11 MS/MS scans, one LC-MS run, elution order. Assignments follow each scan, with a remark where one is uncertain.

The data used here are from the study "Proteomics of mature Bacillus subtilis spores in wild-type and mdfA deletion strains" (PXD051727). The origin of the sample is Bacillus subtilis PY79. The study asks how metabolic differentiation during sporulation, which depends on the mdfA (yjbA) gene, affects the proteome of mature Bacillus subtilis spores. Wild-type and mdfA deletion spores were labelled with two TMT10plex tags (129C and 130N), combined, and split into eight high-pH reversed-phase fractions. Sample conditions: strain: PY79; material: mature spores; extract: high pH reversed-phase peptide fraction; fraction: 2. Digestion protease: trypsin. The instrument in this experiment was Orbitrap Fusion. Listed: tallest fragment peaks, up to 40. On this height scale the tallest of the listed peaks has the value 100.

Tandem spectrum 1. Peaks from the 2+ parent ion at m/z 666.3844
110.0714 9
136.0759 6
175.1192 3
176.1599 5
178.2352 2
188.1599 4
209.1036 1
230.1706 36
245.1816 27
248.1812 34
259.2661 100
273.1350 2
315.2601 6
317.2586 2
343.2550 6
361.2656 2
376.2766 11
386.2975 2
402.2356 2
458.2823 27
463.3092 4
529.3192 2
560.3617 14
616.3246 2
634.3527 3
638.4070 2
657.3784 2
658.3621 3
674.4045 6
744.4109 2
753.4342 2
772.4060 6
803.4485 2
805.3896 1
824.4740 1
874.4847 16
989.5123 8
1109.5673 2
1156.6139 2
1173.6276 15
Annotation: y1 +K[TMT6plex] at 376.2766, y2 +S at 463.3092, y3 +P at 560.3617, y4 +N at 674.4045, y5 +E at 803.4485, y6 +A at 874.4847, y7 +N[Deamidated] at 989.5123, b1 +[TMT6plex]-I at 343.2550, b2 +N[Deamidated] at 458.2823, b3 +A at 529.3192, b4 +E at 658.3621, b5 +N at 772.4060, a1 at 315.2601, a5 at 744.4109, precursor-H2O++ at 657.3784, intact tag at 230.1706
Peptide call: [TMT6plex]-IN[Deamidated]AENPSK[TMT6plex] - confident
Bonds covered: 7 of 7
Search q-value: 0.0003
Organism: Bacillus subtilis

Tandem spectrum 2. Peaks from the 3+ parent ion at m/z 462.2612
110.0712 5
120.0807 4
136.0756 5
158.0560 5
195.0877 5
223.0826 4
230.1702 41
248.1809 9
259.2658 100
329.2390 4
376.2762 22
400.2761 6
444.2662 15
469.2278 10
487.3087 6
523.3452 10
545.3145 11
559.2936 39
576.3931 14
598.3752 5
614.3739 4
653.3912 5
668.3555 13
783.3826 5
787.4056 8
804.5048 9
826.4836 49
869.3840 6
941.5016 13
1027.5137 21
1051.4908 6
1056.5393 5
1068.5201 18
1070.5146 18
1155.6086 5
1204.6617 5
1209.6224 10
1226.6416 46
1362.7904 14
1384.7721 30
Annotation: y1 +K[TMT6plex] at 376.2762, y3 +LS at 576.3931, y5 +VE[Cation:Na] at 826.4836, y7 +DD at 1056.5393, b1 +[TMT6plex]-V at 329.2390, b2 +D at 444.2662, b3 +D at 559.2936, precursor at 1384.7721, intact tag at 230.1702
Peptide call: [TMT6plex]-VDDVELSK[TMT6plex] plus a sodium ion in place of a proton (+21.982 Da), site not determined - fairly confident
Organism: Bacillus subtilis

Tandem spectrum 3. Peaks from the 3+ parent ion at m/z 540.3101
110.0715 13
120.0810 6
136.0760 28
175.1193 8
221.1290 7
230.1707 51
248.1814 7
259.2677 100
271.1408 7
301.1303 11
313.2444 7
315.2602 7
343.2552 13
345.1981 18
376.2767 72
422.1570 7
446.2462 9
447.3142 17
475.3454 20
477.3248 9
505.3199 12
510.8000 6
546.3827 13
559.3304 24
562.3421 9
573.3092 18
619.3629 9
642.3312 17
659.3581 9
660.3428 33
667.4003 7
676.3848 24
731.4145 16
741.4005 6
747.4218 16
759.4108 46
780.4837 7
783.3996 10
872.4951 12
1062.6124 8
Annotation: y1 +K[TMT6plex] at 376.2767, y2 +E at 505.3199, y3 +N at 619.3629, y4 +G at 676.3848, y5 +A at 747.4218, b1 +[TMT6plex]-N[Deamidated] at 345.1981, b3 +LN[Deamidated] at 573.3092, b4 +S at 660.3428, b5 +V at 759.4108, b6 +L at 872.4951, y4-NH3 at 659.3581, b4-H2O at 642.3312, b5-H2O at 741.4005, a5 at 731.4145, intact tag at 230.1707
Peptide call: [TMT6plex]-N[Deamidated]LN[Deamidated]SVLAGNEK[TMT6plex] - confident
Bonds covered: 9 of 10
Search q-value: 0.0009
Organism: Bacillus subtilis

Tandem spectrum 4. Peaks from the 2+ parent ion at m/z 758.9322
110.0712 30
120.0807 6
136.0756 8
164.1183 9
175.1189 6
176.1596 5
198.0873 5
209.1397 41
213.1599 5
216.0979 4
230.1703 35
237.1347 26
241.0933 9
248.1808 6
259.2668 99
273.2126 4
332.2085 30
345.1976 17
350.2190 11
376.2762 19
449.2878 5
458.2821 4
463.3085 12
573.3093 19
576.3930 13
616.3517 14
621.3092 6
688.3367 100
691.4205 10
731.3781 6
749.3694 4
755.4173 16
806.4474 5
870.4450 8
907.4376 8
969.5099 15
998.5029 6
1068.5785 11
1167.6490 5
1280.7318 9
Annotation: y1 +K[TMT6plex] at 376.2762, y2 +S at 463.3085, y3 +L at 576.3930, y4 +D at 691.4205, y5 +D at 806.4474, y6 +Y at 969.5099, y7 +V at 1068.5785, y8 +V at 1167.6490, y9 +L at 1280.7318, b2 +HV at 237.1347, b3 +L at 350.2190, b4 +V at 449.2878, b3-H2O at 332.2085, a2 at 209.1397, immonium H at 110.0712, immonium Y at 136.0756, intact tag at 230.1703
Peptide call: HVLVVYDDLSK[TMT6plex] - confident
Bonds covered: 9 of 10
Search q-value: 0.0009
Organism: Bacillus subtilis

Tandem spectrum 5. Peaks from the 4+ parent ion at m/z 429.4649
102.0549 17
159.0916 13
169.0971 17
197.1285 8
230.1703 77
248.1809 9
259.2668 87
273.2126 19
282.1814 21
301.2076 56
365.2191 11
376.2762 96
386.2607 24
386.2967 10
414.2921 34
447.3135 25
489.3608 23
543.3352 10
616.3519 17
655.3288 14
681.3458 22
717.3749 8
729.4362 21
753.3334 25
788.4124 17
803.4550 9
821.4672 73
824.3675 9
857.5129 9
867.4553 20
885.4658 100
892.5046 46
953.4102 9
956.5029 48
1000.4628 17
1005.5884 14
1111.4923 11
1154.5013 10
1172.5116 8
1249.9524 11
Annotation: y1 +K[TMT6plex] at 376.2762, y2 +A at 447.3135, y8 at 1172.5116, b1 +[TMT6plex]-A at 301.2076, b2 +L at 414.2921, b3 +E at 543.3352, b5 +GD[Cation:Ca] at 753.3334, b6 +A at 824.3675, b7 +E at 953.4102, y8-H2O at 1154.5013, a1 at 273.2126, a2 at 386.2967, immonium E at 102.0549, immonium W at 159.0916, intact tag at 230.1703
Peptide call: [TMT6plex]-ALEGDAEWEAK[TMT6plex], carrying a calcium ion in place of two protons (+37.947 Da) at an undetermined site - fairly confident
Organism: Bacillus subtilis

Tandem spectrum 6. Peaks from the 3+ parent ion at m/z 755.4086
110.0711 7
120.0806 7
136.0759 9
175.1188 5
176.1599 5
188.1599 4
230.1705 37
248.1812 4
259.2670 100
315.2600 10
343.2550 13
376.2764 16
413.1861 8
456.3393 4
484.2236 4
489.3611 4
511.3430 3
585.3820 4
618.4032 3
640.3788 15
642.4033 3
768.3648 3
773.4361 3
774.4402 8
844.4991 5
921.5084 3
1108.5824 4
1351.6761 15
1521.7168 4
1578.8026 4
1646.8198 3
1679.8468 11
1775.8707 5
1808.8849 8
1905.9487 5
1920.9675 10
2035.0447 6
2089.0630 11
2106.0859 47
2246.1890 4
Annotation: y1 +K[TMT6plex] at 376.2764, y2 +L at 489.3611, y3 +E at 618.4032, y5 +PE at 844.4991, y12 at 1578.8026, y13 +T at 1679.8468, y14 +E at 1808.8849, b1 +[TMT6plex]-L at 343.2550, b2 +I at 456.3393, b3 +E at 585.3820, b13 at 1646.8198, b14 +E at 1775.8707, a1 at 315.2600, intact tag at 230.1705
Peptide call: [TMT6plex]-LIETGGVQEQNPEELK[TMT6plex] + a sodium ion in place of a proton (+21.982 Da) (site open) - fairly confident
Organism: Bacillus subtilis

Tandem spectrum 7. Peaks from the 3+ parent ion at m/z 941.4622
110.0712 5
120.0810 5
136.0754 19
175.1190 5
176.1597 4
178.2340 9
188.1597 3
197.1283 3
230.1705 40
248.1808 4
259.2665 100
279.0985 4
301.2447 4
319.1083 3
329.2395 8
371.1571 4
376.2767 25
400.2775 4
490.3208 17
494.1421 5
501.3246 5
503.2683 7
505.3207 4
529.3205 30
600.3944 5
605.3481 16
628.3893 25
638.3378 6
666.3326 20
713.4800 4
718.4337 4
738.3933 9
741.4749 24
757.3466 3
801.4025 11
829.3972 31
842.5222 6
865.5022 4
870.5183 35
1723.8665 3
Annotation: y1 +K[TMT6plex] at 376.2767, y2 +N at 490.3208, y3 +N[Deamidated] at 605.3481, y4 +I at 718.4337, y5 +F at 865.5022, b3 +[TMT6plex]-EGS at 503.2683, b4 +Y at 666.3326, b5 +Y at 829.3972, y12-H2O++ at 738.3933, a4 at 638.3378, a5 at 801.4025, PGTD internal at 371.1571, immonium F at 120.0810, immonium Y at 136.0754, intact tag at 230.1705
Peptide call: [TMT6plex]-EGSYYPGTDQNAEGSAVFIN[Deamidated]NK[TMT6plex] selected as M+2 - leaning

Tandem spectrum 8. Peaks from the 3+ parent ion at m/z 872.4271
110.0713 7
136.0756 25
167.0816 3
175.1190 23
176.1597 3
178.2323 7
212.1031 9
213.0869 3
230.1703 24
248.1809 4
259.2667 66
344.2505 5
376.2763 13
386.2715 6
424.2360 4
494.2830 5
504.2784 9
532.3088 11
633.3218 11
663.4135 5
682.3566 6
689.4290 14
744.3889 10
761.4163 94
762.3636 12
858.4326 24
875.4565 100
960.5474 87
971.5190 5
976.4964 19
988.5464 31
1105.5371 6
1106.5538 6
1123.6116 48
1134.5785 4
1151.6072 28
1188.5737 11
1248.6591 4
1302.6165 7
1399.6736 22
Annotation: y1 +R at 175.1190, y4 +LTD at 504.2784, y5 +E at 633.3218, y6 +E at 762.3636, y8 +TL at 976.4964, y9 +E at 1105.5371, b1 +[TMT6plex]-R at 386.2715, b4 +YPD at 761.4163, b5 +N at 875.4565, b6 +I at 988.5464, b7 +Y at 1151.6072, b8 +P at 1248.6591, y10-CH4SO at 1188.5737, y11-CH4SO at 1302.6165, y12-CH4SO at 1399.6736, b2-NH3 at 532.3088, b4-NH3 at 744.3889, b5-NH3 at 858.4326, b6-NH3 at 971.5190, b7-NH3 at 1134.5785, a6 at 960.5474, a7 at 1123.6116, PN internal at 212.1031, PD internal at 213.0869, immonium Y at 136.0756, intact tag at 230.1703
Peptide call: [TMT6plex]-RYPDNIYPNM[Oxidation]ETLEELTDR selected as M+1 - fairly confident; [TMT6plex]-RYPDNIYPN[Deamidated]M[Oxidation]ETLEELTDR - doubtful
Bonds covered: 12 of 18
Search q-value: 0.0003
Organism: Bacillus subtilis

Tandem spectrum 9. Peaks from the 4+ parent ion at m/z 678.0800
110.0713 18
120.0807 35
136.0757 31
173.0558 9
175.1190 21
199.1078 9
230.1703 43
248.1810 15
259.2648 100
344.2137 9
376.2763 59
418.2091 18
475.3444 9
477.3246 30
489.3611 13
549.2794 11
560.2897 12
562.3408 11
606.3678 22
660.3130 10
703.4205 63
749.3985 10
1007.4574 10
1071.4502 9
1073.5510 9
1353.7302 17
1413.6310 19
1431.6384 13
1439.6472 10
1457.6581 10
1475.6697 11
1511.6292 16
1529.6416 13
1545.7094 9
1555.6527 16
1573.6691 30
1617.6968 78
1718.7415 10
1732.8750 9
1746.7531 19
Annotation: y1 +K[TMT6plex] at 376.2763, y2 +T at 477.3246, y3 +E at 606.3678, y4 +P at 703.4205, b3 +[TMT6plex]-DNT at 560.2897, b10 at 1431.6384, b12 +AD at 1617.6968, b13 +E at 1746.7531, b10-H2O at 1413.6310, a13 at 1718.7415, immonium F at 120.0807, immonium Y at 136.0757, intact tag at 230.1703
Peptide call: [TMT6plex]-DNTLQYQTEAADELFPETK[TMT6plex] and a calcium ion in place of two protons (+37.947 Da), position not fixed by the fragments - tentative

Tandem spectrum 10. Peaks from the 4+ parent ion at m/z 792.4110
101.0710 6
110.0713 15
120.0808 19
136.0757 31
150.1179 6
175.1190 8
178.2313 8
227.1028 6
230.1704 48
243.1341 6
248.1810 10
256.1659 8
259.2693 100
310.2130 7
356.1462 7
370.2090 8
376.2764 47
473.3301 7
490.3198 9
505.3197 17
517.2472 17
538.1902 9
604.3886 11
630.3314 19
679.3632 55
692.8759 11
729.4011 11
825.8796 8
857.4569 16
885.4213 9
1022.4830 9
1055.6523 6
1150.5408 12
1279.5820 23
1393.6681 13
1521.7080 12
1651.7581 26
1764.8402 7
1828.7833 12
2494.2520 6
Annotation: y1 +K[TMT6plex] at 376.2764, y2 +E at 505.3197, y3 +V at 604.3886, b3 +[TMT6plex]-DGD at 517.2472, b4 +I at 630.3314, b5 +V at 729.4011, b6 +Q at 857.4569, PEE internal at 356.1462, immonium Q at 101.0710, immonium Y at 136.0757, intact tag at 230.1704
Peptide call: [TMT6plex]-DGDIVQIGTPEEILM[Oxidation]NPSNEYVEK[TMT6plex] selected as M+2 - fairly confident
Bonds covered: 7 of 23
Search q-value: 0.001
Organism: Bacillus subtilis

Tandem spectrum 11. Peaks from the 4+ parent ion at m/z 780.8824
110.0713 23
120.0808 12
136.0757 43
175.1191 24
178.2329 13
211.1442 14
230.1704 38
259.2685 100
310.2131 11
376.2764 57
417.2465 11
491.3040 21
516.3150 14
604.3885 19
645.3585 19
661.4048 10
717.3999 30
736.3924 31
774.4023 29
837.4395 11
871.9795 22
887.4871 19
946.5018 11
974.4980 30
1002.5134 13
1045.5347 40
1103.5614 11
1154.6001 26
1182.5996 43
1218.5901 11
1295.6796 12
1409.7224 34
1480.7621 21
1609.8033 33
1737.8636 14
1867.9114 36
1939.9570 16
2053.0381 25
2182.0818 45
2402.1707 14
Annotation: y1 +R at 175.1191, y3 +IE at 417.2465, y4 +V at 516.3150, y5 +E at 645.3585, y6 +E at 774.4023, y7 +L at 887.4871, y8 +D at 1002.5134, y9 +T at 1103.5614, y10 +D at 1218.5901, b4 at 736.3924, b5 +T at 837.4395, b6 +H at 974.4980, b7 +A at 1045.5347, b8 +H at 1182.5996, b9 +L at 1295.6796, b10 +N at 1409.7224, b11 +A at 1480.7621, b12 +E at 1609.8033, b13 +Q at 1737.8636, a6 at 946.5018, a8 at 1154.6001, immonium H at 110.0713, immonium F at 120.0808, immonium Y at 136.0757, intact tag at 230.1704
Peptide call: [TMT6plex]-MLFDTHAHLNAEQYDTDLEEVIER selected as M+2 - confident
Bonds covered: 19 of 23
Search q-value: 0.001
Organism: Bacillus subtilis